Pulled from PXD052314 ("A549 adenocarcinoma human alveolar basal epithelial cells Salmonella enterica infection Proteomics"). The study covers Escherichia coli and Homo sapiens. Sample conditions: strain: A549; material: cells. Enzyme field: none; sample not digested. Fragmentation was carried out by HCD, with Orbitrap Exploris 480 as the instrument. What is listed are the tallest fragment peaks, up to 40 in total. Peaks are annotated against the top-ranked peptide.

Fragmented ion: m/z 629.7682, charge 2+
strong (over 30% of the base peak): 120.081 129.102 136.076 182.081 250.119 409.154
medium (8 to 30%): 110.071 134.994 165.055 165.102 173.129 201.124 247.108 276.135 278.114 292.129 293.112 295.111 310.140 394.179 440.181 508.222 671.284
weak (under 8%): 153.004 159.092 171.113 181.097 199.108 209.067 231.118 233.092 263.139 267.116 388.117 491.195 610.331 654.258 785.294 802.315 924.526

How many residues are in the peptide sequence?
The peptide is 9 residues long.

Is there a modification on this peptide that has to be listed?
No.

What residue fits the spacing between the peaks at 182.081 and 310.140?
They sit 128.059 apart, and that matches glutamine (Q) (residue mass 128.059).

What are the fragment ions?
182.081 [y(1)], 310.140 [y(2)], 278.114 [b(2)], 409.154 [b(3)], 508.222 [b(4)], 671.284 [b(5)], 292.129 [y(2)-18], 293.112 [y(2)-17], 440.181 [y(3)-17], 491.195 [b(4)-17], 654.258 [b(5)-17], 785.294 [b(6)-17], 250.119 [a(2)], 231.118 [int MV], 263.139 [int VY], 267.116 [int YM-28], 276.135 [int FQ], 295.111 [int YM], 394.179 [int YMV], 120.081 [imm F], 136.076 [imm Y]

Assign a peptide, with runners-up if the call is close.
NYMVYMFQY
Match probability: 99%

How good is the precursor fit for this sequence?
The deviation from the calculated m/z of 629.7672 is +1.6 ppm.

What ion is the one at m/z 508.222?
Peak m/z 508.222 -> b(4): the first 4 residues (NYMV), charge 1+.